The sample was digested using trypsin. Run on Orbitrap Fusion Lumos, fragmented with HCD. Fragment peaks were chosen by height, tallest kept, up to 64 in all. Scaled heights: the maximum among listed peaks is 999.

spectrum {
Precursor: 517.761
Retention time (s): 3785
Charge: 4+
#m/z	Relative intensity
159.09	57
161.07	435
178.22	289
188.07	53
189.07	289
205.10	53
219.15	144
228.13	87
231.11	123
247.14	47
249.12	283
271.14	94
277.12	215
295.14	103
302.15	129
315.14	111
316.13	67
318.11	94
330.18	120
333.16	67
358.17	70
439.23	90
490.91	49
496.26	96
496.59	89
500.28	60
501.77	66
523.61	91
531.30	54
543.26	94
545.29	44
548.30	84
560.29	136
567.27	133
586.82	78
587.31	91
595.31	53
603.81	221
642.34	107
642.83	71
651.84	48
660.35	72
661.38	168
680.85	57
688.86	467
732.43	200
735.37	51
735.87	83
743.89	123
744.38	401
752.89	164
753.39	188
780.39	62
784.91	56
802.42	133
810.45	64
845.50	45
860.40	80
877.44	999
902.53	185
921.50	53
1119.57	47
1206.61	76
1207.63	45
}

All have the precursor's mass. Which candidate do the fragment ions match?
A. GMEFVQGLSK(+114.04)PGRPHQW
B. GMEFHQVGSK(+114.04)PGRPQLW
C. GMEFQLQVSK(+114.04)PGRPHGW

The answer is A, GMEFVQGLSK(+114.04)PGRPHQW.

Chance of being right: 99%
Identified fragments:
* 159.09 = imm W
* 161.07 = a(2)+
* 189.07 = b(2)+
* 205.10 = y(1)+
* 219.15 = internal FV-CO
* 228.13 = internal VQ
* 247.14 = internal FV
* 249.12 = internal EF-CO
* 277.12 = internal EF
* 315.14 = y(2)-H2O+
* 316.13 = y(2)-NH3+
* 318.11 = b(3)+
* 330.18 = internal SK(+114.04)
* 333.16 = y(2)+
* 439.23 = y(7)++
* 500.28 = internal GLSK(+114.04)
* 545.29 = internal PGRPH
* 560.29 = y(8)++
* 567.27 = y(4)+
* 603.81 = y(9)++
* 651.84 = y(10)-NH3++
* 660.35 = y(10)++
* 688.86 = y(11)++
* 743.89 = y(12)-H2O++
* 744.38 = y(12)-NH3++
* 752.89 = y(12)++
* 753.39 = y(12)++ isotope
* 780.39 = y(6)+
* 802.42 = y(13)++
* 877.44 = y(7)+
* 1206.61 = y(9)+